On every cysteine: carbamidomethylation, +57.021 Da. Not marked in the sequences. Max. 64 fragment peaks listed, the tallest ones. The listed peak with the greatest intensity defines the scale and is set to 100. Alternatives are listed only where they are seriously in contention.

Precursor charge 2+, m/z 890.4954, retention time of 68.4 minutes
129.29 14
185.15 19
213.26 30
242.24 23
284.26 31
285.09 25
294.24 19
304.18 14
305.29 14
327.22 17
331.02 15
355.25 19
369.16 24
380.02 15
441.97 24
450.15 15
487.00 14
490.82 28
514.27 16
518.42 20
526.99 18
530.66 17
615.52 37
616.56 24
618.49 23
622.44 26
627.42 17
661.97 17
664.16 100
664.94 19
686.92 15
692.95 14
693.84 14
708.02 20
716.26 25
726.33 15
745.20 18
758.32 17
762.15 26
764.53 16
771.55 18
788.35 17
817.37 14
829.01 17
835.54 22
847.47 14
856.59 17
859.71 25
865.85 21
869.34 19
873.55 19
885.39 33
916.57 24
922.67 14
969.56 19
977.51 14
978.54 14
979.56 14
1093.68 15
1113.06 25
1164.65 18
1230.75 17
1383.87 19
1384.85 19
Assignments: y_4+ 518.42 | y_8+ 916.57 | y_12++ 664.16 | y_13+ +G 1383.87 | b_2+ +LV 213.26 | b_3+ +A 284.26 | a_2+ 185.15 | y_5+ or y_11++ 615.52 | y_13+ isotope 1384.85
Plausible peptides:
- LVALGPPSETVTPETLR, 99%
Mods: none
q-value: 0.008
Observed mass: 1778.976 Da
Order not shown by the fragments: L1-V2, P6-E9, T10-P13, E14-R17

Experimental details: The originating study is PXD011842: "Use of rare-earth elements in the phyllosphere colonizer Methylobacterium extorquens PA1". Source species: Methylorubrum extorquens PA1. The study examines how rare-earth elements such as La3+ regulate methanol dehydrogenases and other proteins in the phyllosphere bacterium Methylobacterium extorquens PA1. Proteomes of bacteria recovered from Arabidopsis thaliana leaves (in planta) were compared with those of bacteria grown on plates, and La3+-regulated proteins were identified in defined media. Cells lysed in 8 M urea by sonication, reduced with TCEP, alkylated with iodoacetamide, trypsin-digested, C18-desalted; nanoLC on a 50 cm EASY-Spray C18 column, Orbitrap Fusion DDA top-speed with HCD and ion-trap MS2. Sample conditions: strain: PA1; material: bacterial cells; setting: in planta (Arabidopsis thaliana phyllosphere). Proteolysis was carried out with trypsin. Acquisition: HCD on Orbitrap Fusion. Expect fragment mass errors of up to 0.5 m/z.